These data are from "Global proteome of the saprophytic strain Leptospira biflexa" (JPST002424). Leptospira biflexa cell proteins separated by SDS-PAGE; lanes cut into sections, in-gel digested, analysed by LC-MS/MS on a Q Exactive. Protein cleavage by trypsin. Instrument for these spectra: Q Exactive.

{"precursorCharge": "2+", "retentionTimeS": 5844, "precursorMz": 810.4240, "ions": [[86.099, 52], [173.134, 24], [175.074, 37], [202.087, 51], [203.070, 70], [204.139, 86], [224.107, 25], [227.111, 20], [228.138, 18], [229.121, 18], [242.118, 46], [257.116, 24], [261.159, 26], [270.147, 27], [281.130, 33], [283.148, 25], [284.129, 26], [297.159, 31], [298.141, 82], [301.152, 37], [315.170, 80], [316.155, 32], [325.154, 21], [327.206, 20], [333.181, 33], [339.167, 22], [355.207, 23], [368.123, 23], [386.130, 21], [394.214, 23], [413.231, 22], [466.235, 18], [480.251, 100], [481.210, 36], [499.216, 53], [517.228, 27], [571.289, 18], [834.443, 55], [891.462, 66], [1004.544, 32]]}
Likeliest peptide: DSINSVIGPGSIFEGK (99%)
Explained intensity: 71% | Bonds covered: 9 of 15 | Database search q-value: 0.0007 | Observed mass: 1618.833 Da
Peaks accounted for: 86.10 (imm(L/I)), 175.07 (a2), 202.09 (internal NS), 203.07 (b2), 204.14 (y2), 224.11 (internal PGS-H2O), 228.14 (internal IN), 242.12 (internal PGS), 261.16 (internal IF), 283.15 (internal NSV-H2O), 298.14 (b3-H2O), 301.15 (internal NSV), 315.17 (y3-H2O), 316.16 (b3), 333.18 (y3), 355.21 (internal PGSI), 480.25 (y4), 499.22 (b5-H2O), 517.23 (b5), 834.44 (y8), 891.46 (y9), 1004.54 (y10)